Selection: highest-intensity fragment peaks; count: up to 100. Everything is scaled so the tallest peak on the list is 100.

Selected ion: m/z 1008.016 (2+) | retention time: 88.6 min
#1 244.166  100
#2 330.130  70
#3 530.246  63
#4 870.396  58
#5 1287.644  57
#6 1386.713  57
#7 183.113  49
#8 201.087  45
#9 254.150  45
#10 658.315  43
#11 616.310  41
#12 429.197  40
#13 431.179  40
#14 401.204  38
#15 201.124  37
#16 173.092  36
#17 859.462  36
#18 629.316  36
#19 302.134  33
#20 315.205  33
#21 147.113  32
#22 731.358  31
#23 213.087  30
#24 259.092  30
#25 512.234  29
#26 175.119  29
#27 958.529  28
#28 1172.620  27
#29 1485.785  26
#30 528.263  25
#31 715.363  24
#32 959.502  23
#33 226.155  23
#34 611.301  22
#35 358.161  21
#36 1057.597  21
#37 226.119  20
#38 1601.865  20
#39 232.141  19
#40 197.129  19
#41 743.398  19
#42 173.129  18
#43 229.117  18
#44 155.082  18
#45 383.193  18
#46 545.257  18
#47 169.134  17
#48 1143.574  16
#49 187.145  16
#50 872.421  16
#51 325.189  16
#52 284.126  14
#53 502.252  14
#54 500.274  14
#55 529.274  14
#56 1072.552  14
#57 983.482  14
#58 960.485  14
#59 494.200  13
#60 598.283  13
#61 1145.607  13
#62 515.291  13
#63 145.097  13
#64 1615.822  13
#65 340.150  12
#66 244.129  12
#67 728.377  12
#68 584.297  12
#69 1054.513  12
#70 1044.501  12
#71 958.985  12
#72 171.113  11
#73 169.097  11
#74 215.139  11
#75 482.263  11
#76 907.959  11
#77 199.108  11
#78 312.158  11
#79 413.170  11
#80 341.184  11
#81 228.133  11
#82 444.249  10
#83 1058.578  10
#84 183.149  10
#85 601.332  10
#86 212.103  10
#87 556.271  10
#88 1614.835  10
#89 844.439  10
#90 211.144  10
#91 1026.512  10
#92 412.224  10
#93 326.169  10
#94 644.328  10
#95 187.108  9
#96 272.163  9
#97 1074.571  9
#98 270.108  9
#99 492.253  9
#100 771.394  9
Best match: VTAEEVVDDVVKDTAEAPK (confidence 0.99)
Mods: none
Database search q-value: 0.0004
From protein: DNA gyrase subunit B (gyrB, A0QNE0)
Protein's organism: Mycolicibacterium smegmatis
Fragment annotation:
TA-CO internal: 145.097
y1: 147.113
TA-H2O internal: 155.082
AP internal: 169.097
TA internal: 173.092
a2: 173.129
b2-H2O: 183.113
AE internal: 201.087
b2: 201.124
y2-H2O: 226.155
EV internal: 229.117
KD internal: 244.129
y2: 244.166
b3-H2O: 254.150
EE internal: 259.092
b3: 272.163
TAE-H2O internal: 284.126
TAE internal: 302.134
y3: 315.205
AEE internal: 330.130
EEV-H2O internal: 340.150
EEV internal: 358.161
b4-H2O: 383.193
b4: 401.204
AEEV internal: 429.197
TAEE internal: 431.179
y4: 444.249
a5: 502.252
b5-H2O: 512.234
y5: 515.291
b5: 530.246
b6-H2O: 611.301
b6: 629.316
y12 2+: 644.328
b7: 728.377
y7: 731.358
y14 2+: 743.398
y8: 859.462
y17 2+: 907.959
y9: 958.529
y10: 1057.597
y11: 1172.620
y12: 1287.644
y13: 1386.713
y14: 1485.785
y15: 1614.835

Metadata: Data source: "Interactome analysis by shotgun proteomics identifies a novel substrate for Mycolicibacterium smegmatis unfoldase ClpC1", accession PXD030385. The sample derives from Mycolicibacterium smegmatis MC2 155. Experimental condition: strain: MC2155; treatment: anti-FLAG co-immunoprecipitation. The digest was prepared with trypsin. Acquisition was done on Q Exactive.